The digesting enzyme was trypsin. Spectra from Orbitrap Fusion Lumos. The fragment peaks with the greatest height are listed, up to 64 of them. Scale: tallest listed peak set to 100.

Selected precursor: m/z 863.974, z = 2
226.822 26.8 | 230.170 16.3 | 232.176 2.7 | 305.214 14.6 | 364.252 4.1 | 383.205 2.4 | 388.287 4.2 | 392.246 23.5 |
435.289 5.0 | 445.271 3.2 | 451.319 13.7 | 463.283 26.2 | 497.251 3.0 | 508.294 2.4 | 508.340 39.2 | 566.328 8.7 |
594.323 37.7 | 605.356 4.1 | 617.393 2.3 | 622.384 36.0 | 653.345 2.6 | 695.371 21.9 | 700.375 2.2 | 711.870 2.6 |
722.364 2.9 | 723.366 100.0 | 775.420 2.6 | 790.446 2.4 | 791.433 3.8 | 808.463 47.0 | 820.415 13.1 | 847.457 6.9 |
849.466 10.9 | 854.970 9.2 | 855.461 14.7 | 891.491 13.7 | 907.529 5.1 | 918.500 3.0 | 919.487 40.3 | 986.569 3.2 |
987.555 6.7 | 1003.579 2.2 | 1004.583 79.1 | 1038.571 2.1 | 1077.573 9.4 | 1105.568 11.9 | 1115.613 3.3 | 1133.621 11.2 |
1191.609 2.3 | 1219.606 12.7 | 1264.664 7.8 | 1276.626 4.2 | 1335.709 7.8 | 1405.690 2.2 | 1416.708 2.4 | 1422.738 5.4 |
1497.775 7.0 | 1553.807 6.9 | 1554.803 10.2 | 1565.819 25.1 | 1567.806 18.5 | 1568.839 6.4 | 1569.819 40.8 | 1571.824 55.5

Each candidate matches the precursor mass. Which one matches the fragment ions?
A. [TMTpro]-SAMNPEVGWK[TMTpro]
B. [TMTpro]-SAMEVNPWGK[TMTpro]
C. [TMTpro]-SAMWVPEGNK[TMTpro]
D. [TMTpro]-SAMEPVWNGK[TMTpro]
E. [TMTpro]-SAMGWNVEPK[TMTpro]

The answer is D, [TMTpro]-SAMEPVWNGK[TMTpro].

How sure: confident
Annotation: b4 at 723.37 | y6 at 1004.58 | y4 at 808.46 | b6 at 919.49 | y2 at 508.34 | b3 at 594.32 | y3 at 622.38 | b2 at 463.28 | b1 at 392.25 | a4 at 695.37 | parent-NH3^2 at 855.46 | tag ion at 305.21 | a6 at 891.49 | y1 at 451.32 | b5 at 820.42 | b8 at 1219.61 | b7 at 1105.57 | y7 at 1133.62 | a7 at 1077.57 | parent-H2O^2 at 854.97 | a3 at 566.33 | y8 at 1264.66 | y9 at 1335.71 | y6-NH3 at 987.56 | y5 at 907.53 | a2 at 435.29 | b9 at 1276.63 | a1 at 364.25 | y3-NH3 at 605.36 | y4-NH3 at 791.43 | y7-H2O at 1115.61 | b2-H2O at 445.27 | int. PVWN at 497.25 | int. PVW at 383.21 | a8 at 1191.61